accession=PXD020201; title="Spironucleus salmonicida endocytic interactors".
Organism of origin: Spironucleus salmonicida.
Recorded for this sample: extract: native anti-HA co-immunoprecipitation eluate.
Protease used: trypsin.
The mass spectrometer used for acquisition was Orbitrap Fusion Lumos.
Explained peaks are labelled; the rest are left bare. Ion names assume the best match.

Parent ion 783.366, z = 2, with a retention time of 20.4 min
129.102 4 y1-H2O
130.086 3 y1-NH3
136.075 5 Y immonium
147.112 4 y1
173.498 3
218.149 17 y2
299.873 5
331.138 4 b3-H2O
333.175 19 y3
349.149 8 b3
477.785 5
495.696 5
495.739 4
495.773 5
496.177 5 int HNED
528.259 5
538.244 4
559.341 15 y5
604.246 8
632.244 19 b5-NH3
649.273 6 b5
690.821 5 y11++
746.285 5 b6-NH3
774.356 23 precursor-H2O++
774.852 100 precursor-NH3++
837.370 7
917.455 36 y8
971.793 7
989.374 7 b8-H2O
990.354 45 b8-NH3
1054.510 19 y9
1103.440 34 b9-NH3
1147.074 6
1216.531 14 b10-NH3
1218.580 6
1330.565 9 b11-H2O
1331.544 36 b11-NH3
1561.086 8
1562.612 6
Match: QGYYHNEDLIDAK
Estimated confidence: near certain
Modifications: none | Elemental formula: C69H100N18O24 | Intensity explained: 84% | Backbone bonds with an ion: 8 of 12 | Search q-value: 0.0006 | Neutral mass: 1564.717 Da | Residues the ladder does not order: Q1-G2, N6-D8